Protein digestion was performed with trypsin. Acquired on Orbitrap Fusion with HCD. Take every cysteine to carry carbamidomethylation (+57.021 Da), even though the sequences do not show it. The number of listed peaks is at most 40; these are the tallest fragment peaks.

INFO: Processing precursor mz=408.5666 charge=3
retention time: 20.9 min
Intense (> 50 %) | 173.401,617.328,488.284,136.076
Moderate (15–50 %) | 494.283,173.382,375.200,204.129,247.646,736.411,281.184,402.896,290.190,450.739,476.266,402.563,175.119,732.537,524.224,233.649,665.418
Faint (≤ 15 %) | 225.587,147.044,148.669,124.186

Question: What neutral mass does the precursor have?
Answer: Result 1222.678 Da; calc: (m/z − 1.00728) × 3.

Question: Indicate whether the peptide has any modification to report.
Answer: None to report.

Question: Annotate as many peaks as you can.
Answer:
175.119  y1 +R
375.200  y3 +AE
488.284  y4 +L
617.328  y5 +E
204.129  b3++ +RIH
494.283  b4 +S
247.646  b4++
736.411  b6 +IE
476.266  b4-H2O
402.563  parent-H2O+++
402.896  parent-NH3+++

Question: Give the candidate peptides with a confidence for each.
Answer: RIHSIELAER - almost certain

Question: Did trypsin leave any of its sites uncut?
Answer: 1 missed, following R1.